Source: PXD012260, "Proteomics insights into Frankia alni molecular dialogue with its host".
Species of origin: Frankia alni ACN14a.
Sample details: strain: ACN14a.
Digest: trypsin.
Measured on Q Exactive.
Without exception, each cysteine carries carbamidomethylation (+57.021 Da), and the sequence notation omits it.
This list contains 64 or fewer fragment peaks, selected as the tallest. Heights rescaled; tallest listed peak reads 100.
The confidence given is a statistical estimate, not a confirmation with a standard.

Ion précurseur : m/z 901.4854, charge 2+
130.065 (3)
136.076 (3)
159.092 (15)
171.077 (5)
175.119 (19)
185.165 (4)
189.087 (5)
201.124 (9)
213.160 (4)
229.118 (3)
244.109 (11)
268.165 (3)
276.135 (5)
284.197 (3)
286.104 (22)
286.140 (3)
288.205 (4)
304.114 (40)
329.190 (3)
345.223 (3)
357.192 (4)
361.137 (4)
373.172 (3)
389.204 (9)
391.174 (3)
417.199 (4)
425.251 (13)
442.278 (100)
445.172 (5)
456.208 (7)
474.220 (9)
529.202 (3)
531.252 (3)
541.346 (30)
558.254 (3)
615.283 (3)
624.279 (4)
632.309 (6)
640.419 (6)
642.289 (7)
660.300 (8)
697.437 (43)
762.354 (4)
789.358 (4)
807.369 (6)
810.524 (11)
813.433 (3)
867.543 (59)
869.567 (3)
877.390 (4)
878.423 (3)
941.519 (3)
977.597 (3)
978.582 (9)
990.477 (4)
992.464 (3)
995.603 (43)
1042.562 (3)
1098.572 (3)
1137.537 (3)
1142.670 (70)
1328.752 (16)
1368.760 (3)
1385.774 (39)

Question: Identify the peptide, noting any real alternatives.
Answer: TSDIGWFQGLGVVPGLR [99%]

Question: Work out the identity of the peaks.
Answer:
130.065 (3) unassigned
136.076 (3) unassigned
159.092 (15) W immonium
171.077 (5) b2-H2O
175.119 (19) y1
185.165 (4) unassigned
189.087 (5) b2
201.124 (9) DI-CO internal
213.160 (4) unassigned
229.118 (3) DI internal
244.109 (11) GW internal
268.165 (3) PGL internal
276.135 (5) FQ internal
284.197 (3) unassigned
286.104 (22) b3-H2O
286.140 (3) DIG internal
288.205 (4) y2
304.114 (40) b3
329.190 (3) unassigned
345.223 (3) y3
357.192 (4) IGW internal
361.137 (4) unassigned
373.172 (3) SDIG internal
389.204 (9) a4
391.174 (3) GWF internal
417.199 (4) b4
425.251 (13) y4-NH3
442.278 (100) y4
445.172 (5) unassigned
456.208 (7) b5-H2O
474.220 (9) b5
529.202 (3) unassigned
531.252 (3) unassigned
541.346 (30) y5
558.254 (3) unassigned
615.283 (3) unassigned
624.279 (4) unassigned
632.309 (6) a6
640.419 (6) y6
642.289 (7) b6-H2O
660.300 (8) b6
697.437 (43) y7
762.354 (4) unassigned
789.358 (4) b7-H2O
807.369 (6) b7
810.524 (11) y8
813.433 (3) unassigned
867.543 (59) y9
869.567 (3) unassigned
877.390 (4) unassigned
878.423 (3) unassigned
941.519 (3) unassigned
977.597 (3) unassigned
978.582 (9) y10-NH3
990.477 (4) unassigned
992.464 (3) unassigned
995.603 (43) y10
1042.562 (3) unassigned
1098.572 (3) unassigned
1137.537 (3) unassigned
1142.670 (70) y11
1328.752 (16) y12
1368.760 (3) unassigned
1385.774 (39) y13

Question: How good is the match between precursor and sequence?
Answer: By calculation the m/z is 901.4834, which means an error of +2.2 ppm.

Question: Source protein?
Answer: Acetyltransferase (Partial match) (FRAAL0373, Q0RTP9), residues 92 to 108.

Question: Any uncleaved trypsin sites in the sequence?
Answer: There are none.